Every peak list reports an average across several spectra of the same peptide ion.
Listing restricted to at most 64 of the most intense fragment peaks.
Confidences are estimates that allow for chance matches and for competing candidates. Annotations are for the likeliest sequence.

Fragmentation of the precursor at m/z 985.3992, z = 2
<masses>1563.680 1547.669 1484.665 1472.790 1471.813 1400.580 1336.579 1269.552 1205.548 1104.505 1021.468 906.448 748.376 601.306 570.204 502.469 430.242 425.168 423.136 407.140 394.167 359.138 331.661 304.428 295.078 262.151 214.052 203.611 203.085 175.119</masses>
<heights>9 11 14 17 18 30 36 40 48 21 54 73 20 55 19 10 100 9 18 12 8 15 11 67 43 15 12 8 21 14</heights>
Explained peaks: y1 (175.119), y2 (262.151), b2 (295.078), b3-CH4SO (359.138), b3 (423.136), y4 (430.242), b4 (570.204), y6 (601.306), y7 (748.376), y9 (906.448), y10 (1021.468), y11-CH4SO (1104.505), y12-CH4SO (1205.548), y12 (1269.552), y13-CH4SO (1336.579), y13 (1400.580), y14 (1547.669)
Candidates, best first:
#1 M(+15.99)M(+15.99)QFMTM(+15.99)DGTFGNPASR [high, 98%]
Monoisotopic mass: 1968.7838 Da | Bonds covered: 11 of 16 | Protein's organism: Escherichia coli | Residues the ladder does not order: T6-M7, G9-T10, G12-N13, P14-A15

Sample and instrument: Sample origin: Escherichia coli. For these spectra the fragmentation method was HCD.